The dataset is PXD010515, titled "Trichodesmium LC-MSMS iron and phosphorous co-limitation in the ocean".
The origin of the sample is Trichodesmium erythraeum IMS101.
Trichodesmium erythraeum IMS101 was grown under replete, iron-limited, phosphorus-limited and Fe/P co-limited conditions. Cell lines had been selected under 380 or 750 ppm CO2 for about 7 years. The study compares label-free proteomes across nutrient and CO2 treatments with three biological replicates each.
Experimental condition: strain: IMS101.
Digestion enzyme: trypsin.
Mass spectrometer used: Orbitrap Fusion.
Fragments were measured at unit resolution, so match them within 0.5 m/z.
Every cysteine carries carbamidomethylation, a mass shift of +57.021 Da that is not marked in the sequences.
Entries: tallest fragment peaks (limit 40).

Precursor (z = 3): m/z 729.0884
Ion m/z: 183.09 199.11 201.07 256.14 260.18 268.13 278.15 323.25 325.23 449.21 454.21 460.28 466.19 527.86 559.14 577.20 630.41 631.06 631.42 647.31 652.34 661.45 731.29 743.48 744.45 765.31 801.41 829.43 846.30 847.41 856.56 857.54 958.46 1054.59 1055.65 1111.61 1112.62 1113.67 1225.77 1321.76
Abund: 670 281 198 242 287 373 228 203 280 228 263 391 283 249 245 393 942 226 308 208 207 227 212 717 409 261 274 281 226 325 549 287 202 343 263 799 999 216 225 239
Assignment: ETYNSLGVPIGPTLIGISILK [high, 90%]
Molecular formula: C101H169N23O30; Error: +1.3 ppm; Matched intensity: 50%; Order taken from the database: E1-G7, P9-I10, P12-T13, G16-I17, S18-I19, L20-K21
Annotated peaks: 260.18 y2 | 460.28 y4 | 527.86 y10 2+ | 577.20 b5-H2O | 630.41 y6 | 661.45 y13 2+ | 743.48 y7 | 744.45 y7 M+1 | 765.31 b7 | 846.30 b8-H2O | 847.41 b8-NH3 | 856.56 y8 | 857.54 y8 M+1 | 1054.59 y10 | 1055.65 y10 M+1 | 1111.61 y11 | 1321.76 y13